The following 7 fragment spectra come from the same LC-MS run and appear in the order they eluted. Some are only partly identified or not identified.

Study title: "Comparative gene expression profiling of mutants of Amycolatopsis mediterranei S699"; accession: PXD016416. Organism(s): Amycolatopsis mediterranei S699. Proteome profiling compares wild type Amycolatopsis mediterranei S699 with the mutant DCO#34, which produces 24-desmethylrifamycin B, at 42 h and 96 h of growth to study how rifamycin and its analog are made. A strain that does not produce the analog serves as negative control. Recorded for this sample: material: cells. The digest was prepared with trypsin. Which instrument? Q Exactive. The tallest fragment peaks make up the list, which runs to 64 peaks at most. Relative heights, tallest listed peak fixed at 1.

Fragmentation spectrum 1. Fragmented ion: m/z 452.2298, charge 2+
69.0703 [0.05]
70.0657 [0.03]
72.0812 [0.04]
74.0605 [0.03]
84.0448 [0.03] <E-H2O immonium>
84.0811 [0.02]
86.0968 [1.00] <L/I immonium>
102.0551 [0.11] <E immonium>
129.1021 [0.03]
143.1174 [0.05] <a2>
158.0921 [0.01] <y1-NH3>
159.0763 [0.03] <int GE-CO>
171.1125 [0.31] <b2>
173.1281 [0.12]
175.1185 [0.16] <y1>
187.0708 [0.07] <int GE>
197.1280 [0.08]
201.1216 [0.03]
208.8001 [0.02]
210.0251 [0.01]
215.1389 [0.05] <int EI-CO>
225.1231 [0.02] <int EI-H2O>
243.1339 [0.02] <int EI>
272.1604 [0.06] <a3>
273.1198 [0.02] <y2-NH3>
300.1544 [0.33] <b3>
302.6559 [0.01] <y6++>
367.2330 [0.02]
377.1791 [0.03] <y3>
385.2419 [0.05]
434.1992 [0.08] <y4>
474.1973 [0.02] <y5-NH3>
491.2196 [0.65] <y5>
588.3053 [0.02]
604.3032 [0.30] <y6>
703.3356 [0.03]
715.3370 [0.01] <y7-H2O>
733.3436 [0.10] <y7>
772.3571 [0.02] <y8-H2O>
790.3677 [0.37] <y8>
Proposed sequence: IGEIGGSDR
Assignment confidence: secure, 99%
Theoretical neutral mass: 902.4458 Da
Error: -0.8 ppm
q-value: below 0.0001
Source protein: Phosphoserine aminotransferase (serC, A0A9R0P6B8)
Location: 218-226
Taxon: Amycolatopsis mediterranei
Stretches of unproven order: S7-D8

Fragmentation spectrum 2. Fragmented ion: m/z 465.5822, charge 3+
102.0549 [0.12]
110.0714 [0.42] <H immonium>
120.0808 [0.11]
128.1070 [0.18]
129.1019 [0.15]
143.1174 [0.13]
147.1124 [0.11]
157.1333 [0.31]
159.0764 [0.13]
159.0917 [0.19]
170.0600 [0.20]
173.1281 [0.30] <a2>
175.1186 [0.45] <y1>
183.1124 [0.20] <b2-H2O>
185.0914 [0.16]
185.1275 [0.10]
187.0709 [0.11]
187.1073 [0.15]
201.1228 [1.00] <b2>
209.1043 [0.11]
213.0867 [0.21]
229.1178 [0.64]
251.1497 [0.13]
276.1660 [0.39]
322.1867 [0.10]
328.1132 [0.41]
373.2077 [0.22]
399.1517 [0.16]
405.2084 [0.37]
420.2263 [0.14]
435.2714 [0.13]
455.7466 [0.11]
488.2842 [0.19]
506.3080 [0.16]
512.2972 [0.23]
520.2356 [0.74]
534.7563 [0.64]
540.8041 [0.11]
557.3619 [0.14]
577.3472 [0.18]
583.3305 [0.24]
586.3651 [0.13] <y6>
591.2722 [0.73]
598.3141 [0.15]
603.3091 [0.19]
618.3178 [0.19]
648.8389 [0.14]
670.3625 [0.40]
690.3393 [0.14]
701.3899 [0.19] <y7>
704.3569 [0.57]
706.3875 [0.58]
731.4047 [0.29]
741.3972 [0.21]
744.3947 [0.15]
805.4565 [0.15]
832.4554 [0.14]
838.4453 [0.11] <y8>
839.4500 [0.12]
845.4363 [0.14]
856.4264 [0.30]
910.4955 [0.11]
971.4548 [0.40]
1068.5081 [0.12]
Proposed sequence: VTDGIAHDAVAIGR
Assignment confidence: probable, 90%
Theoretical neutral mass: 1393.7314 Da
Error: -4.7 ppm
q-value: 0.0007
Source protein: Phthiocerol/phthiodiolone dimycocerosyl transferase (RAM_03305, A0A9R0NR74)
Location: 272-285
Taxon: Amycolatopsis mediterranei
Stretches of unproven order: V1-T2, D3-A6, A9-G13
Likely co-fragmented peptide: ALLHAAEVADETR, charge 3, m/z 465.91; its peaks: 185.1275 b2; 276.1660 y2; 405.2084 y3; 435.2714 b4; 506.3080 b5; 520.2356 y4; 577.3472 b6; 591.2722 y5; 690.3393 y6; 706.3875 b7; 805.4565 b8

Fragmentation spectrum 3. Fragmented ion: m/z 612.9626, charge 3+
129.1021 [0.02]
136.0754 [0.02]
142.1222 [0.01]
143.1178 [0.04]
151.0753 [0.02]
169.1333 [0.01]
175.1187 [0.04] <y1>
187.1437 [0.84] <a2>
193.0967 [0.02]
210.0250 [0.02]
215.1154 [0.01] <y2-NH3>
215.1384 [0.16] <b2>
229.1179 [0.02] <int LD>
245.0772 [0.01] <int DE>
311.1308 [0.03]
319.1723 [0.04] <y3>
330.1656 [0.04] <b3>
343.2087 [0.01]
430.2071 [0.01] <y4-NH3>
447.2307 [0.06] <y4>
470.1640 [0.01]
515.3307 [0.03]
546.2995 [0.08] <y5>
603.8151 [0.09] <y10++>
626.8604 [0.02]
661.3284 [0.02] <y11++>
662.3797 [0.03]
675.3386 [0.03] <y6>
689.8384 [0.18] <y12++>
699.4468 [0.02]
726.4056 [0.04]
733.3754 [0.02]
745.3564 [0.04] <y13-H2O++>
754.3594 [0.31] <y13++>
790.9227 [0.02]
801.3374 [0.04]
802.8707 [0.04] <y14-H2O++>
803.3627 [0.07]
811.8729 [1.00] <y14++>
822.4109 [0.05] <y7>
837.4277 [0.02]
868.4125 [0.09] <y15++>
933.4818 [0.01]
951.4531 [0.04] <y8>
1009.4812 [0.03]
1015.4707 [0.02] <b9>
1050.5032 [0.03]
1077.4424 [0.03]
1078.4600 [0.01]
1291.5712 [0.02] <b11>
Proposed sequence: TLDEGDRVEFEVQSGR
Assignment confidence: secure, 99%
Theoretical neutral mass: 1835.8650 Da
Error: +0.5 ppm
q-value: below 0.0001
Source protein: Cold shock protein (RAM_43915, A0A9R0UDV3)
Location: 40-55
Taxon: Amycolatopsis mediterranei
Stretches of unproven order: R7-V8, S14-G15

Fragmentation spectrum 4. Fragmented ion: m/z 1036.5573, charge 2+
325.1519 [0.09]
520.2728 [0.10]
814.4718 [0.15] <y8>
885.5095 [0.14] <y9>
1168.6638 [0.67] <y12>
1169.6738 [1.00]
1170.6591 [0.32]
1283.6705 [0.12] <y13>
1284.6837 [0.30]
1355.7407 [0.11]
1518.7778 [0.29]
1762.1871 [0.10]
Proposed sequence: VLEGGVYADPSVAPVLATGTR
Assignment confidence: uncertain, 60%

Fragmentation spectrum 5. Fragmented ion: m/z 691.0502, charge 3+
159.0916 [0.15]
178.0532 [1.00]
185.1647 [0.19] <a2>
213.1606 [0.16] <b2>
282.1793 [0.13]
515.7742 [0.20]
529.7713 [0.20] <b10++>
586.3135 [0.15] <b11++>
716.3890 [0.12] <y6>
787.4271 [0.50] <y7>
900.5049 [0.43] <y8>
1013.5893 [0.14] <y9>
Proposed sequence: LVINHGTEGHLIADLLAER
Assignment confidence: probable, 90%
Theoretical neutral mass: 2070.1222 Da
Error: +3.2 ppm
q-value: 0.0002
Source protein: Metallo-dependent hydrolase (RAM_43290, A0A9R0P6J5)
Location: 246-264
Taxon: Amycolatopsis mediterranei
Stretches of unproven order: L1-V2, I3-H10, D14-R19

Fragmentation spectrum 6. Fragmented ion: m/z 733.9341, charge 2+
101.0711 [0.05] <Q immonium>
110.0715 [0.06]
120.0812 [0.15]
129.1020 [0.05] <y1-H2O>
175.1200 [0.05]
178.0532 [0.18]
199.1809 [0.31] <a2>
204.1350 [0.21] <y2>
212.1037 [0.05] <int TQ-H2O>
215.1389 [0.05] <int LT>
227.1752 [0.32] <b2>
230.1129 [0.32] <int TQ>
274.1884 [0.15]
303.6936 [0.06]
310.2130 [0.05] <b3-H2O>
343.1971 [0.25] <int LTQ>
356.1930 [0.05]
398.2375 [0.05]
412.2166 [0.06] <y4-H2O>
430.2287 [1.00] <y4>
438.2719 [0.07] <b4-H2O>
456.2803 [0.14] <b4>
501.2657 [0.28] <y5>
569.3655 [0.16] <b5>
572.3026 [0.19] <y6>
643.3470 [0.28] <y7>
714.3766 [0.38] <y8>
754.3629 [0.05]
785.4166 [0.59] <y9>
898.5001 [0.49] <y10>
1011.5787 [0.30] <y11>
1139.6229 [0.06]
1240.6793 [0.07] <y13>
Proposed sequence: LLTQLLAAAAAPEGK
Assignment confidence: secure, 99%
Theoretical neutral mass: 1465.8504 Da
Error: +2.2 ppm
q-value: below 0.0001
Source protein: D-alanyl-D-alanine carboxypeptidase (RAM_44925, A0A9R0P749)
Location: 702-716
Taxon: Amycolatopsis mediterranei
Stretches of unproven order: T3-Q4, P12-E13, G14-K15

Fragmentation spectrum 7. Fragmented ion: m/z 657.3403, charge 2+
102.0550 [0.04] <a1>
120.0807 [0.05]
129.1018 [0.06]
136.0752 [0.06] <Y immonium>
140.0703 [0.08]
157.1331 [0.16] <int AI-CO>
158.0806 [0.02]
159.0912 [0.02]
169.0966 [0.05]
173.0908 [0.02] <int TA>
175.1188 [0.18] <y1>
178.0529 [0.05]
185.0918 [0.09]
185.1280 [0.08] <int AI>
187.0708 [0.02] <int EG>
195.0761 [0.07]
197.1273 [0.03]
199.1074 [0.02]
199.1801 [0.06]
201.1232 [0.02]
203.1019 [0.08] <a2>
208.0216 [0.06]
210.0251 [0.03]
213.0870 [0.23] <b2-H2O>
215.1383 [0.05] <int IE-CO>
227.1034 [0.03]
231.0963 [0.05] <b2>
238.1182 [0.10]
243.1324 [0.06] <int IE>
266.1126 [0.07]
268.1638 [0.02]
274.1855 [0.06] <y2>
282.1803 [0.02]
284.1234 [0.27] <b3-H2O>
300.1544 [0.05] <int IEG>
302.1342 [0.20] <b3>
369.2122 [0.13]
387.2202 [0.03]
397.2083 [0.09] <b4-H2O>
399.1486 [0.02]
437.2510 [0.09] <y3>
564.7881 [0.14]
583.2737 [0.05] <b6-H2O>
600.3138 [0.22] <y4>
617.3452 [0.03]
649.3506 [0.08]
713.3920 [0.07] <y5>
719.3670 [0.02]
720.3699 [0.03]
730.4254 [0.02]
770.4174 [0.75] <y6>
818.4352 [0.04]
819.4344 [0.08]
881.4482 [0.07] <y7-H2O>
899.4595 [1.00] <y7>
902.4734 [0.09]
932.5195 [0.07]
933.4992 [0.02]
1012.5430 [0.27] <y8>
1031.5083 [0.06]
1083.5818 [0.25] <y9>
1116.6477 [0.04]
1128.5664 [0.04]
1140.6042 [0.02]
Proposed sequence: ETAIEGLYYVR
Assignment confidence: secure, 99%
Theoretical neutral mass: 1312.6663 Da
Error: -0.2 ppm
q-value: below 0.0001
Source protein: DUF1542 domain-containing protein (RAM_34930, A0A9R0UBW7)
Location: 93-103
Taxon: Amycolatopsis mediterranei
Stretches of unproven order: E1-T2